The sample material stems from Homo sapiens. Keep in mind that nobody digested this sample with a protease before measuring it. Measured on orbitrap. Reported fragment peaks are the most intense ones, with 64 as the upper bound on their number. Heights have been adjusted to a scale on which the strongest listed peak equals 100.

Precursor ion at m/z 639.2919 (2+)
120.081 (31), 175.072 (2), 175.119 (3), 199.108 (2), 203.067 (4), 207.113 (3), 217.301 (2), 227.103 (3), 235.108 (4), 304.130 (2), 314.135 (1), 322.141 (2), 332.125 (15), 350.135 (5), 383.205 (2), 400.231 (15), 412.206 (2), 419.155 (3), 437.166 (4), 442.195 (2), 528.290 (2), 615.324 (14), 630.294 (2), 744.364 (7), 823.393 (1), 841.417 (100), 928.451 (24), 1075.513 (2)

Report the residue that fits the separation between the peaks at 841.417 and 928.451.
The spacing comes out at 87.034. That corresponds to serine (S), residue mass 87.032.

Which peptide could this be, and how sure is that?
DSFSPESQPGAR
Probability: 0.99

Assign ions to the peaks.
175.119 → y1
400.231 → y4
528.290 → y5
615.324 → y6
744.364 → y7
841.417 → y8
928.451 → y9
1075.513 → y10
203.067 → b2
350.135 → b3
437.166 → b4
383.205 → y4-17
412.206 → y8-18(2+)
332.125 → b3-18
419.155 → b4-18
175.072 → a2
322.141 → a3
630.294 → precursor-18(2+)
199.108 → int PE-28
207.113 → int SF-28
227.103 → int PE
235.108 → int SF
314.135 → int SPE
442.195 → int PESQ
120.081 → imm. F

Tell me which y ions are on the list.
y1, y4, y5, y6, y7, y8, y9 and y10.